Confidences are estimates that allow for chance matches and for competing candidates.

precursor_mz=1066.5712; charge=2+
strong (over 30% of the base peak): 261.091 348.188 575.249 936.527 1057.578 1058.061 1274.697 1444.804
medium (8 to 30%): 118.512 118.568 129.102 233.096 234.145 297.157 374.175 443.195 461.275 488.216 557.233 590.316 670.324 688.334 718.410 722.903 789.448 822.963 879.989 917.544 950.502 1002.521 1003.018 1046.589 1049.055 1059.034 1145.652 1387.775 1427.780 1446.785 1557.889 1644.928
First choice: MELNSIGLEVEKAKELNSK - 99%
Mods: none
Monoisotopic mass: 2131.1195 Da
Bond coverage: 16 of 18
From protein: Ferritin Dps family protein (Celly_2509, F0RI45)
Position in protein: 1-19
Organism: Cellulophaga lytica
Measured neutral mass: 2131.128 Da
Order not fixed by the main ion series: M1-E2, S18-K19
Annotation:
234.145	y2
348.188	y3
461.275	y4
590.316	y5
718.410	y6
789.448	y7
917.544	y8
1046.589	y9
1145.652	y10
1274.697	y11
1387.775	y12
1444.804	y13
722.903	y13++
1557.889	y14
1644.928	y15
822.963	y15++
879.989	y16++
936.527	y17++
261.091	b2
374.175	b3
488.216	b4
575.249	b5
688.334	b6
129.102	y1-H2O
1427.780	y13-NH3
670.324	b6-H2O
233.096	a2
1058.061	parent-NH3++

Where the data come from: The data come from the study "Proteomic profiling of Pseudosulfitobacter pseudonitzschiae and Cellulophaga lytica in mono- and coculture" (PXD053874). The study's record names Cellulophaga lytica and Pseudosulfitobacter pseudonitzschiae. Sample details: material: cells from agar colonies; medium: RMAR agar (1.2% agar). Peptides were generated by digestion with trypsin. Acquired on Orbitrap Exploris 480 with HCD.